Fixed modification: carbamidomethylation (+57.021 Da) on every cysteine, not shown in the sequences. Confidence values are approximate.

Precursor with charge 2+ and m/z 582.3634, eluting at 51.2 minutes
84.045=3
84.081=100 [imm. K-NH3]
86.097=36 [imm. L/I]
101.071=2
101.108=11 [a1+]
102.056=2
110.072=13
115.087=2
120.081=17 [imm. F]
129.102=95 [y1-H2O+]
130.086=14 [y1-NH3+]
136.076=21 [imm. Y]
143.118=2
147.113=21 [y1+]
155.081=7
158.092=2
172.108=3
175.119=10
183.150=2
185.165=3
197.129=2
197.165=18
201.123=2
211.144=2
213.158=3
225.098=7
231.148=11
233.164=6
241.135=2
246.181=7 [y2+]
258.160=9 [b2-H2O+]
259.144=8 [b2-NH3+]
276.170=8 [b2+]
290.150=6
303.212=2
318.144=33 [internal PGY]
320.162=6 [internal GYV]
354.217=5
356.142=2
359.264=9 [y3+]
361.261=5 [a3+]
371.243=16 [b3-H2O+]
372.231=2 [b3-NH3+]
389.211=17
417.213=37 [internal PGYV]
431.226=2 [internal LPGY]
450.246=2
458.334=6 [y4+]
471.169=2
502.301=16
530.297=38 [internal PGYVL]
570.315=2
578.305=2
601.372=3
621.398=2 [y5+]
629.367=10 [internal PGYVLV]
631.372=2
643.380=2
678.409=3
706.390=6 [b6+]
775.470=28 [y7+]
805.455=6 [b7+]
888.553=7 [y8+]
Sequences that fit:
* KFLPGYVLVK, 99%
Chemical formula: C59H94N12O12
Monoisotopic mass: 1162.7114 Da
Error: +0.7 ppm
Intensity explained: 77%
Cleavages seen: 7 of 9
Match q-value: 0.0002
Observed mass: 1162.712 Da

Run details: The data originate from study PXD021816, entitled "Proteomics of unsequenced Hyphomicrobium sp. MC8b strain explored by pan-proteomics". The biological source of the sample is Hyphomicrobium sp. MC8b. The proteins had been digested by trypsin. MS used: Q Exactive HF.